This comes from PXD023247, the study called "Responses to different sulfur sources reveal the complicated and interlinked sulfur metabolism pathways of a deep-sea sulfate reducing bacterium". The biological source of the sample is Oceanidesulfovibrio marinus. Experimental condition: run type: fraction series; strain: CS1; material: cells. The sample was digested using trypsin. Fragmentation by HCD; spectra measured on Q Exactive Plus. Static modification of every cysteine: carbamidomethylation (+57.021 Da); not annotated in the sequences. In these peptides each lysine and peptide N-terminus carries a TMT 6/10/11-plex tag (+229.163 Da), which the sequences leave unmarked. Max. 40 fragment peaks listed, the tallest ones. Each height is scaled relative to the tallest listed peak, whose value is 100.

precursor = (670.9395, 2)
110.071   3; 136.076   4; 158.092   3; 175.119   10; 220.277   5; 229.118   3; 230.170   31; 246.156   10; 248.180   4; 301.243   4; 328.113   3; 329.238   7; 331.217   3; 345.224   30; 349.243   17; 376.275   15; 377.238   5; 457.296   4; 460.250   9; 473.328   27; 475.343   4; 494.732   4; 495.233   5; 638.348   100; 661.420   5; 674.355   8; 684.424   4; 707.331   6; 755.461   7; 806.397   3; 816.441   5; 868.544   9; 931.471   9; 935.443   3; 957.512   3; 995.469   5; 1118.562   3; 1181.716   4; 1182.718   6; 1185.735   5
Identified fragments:
376.28  y1
473.33  y2
329.24  b1
457.30  b2
684.42  b5
755.46  b6
868.54  b7
301.24  a1
230.17  whole tag
Best candidate: VQGGLAIPK
Assignment confidence: very high, 99%
Modifications: only the fixed ones | Formula: C56[13C]8H111N13[15N]2O15 | Bond coverage: 6 of 8
Apparently also in the isolation window: SEIDLSTVEVSSTADAR, 3+, precursor 670.35. Ions: y1 175.12, y2 246.16, b4 674.36, y7 707.33, y8 806.40, y9 935.44